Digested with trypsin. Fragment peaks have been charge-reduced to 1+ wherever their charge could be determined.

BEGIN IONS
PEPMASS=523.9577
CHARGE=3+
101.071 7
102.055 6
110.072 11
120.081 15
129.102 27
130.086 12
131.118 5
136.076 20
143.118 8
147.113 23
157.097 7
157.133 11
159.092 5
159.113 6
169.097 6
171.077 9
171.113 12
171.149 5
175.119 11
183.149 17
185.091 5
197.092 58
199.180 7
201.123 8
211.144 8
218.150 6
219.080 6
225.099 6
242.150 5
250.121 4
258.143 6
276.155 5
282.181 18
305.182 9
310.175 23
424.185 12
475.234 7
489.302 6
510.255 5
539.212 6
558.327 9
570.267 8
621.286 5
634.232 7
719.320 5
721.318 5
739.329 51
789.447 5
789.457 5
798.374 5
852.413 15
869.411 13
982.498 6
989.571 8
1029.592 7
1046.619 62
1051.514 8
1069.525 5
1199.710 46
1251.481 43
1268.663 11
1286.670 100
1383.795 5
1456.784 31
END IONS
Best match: IGIPSRNDVEALSAK
How sure: secure
Chemical formula: C67H116N20O23
Calculated mass: 1568.8522 Da
Explained intensity: 30%
Neutral mass: 1568.851 Da
Order not shown by the fragments: P4-E10, A11-L12
Explained peaks:
- 147.11: y(1) +K
- 218.15: y(2) +A
- 305.18: y(3) +S
- 489.30: y(5) +AL
- 1286.67: y(12)
- 1456.78: y(14) +GI
- 171.11: b(2) +IG
- 129.10: y(1)-H2O
- 130.09: y(1)-NH3
- 201.12: y(2)-NH3
- 1268.66: y(12)-H2O
- 143.12: a(2)
- 570.27: internal PSRND
- 102.06: E immonium